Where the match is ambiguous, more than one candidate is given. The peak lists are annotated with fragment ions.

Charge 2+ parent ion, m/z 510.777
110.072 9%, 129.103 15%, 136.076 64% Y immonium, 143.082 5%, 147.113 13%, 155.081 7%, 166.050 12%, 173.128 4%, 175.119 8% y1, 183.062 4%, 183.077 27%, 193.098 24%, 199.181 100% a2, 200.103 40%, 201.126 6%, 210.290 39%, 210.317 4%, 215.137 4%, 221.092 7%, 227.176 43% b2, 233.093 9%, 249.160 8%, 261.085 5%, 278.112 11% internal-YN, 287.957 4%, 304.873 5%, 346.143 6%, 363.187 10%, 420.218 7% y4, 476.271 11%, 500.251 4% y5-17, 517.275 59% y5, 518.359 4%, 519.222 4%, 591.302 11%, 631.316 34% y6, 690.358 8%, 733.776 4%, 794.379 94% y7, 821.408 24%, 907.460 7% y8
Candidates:
* IIYNPTSGR, 0.99
Formula: C45H73N13O14
Calculated mass: 1019.5400 Da
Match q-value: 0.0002
Protein match: Diacylglycerol kinase (dagK, O31502)
Position in protein: 6-14
Species: Bacillus subtilis
Precursor neutral mass: 1019.539 Da
Residues the ladder does not order: T6-G8

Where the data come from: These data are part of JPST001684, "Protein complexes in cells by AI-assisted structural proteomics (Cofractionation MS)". Sample organism: Bacillus subtilis subsp. subtilis str. 168. Experimental condition: strain: 168. The peptides come from proteins digested with trypsin. Mass spectrometer used: Q Exactive.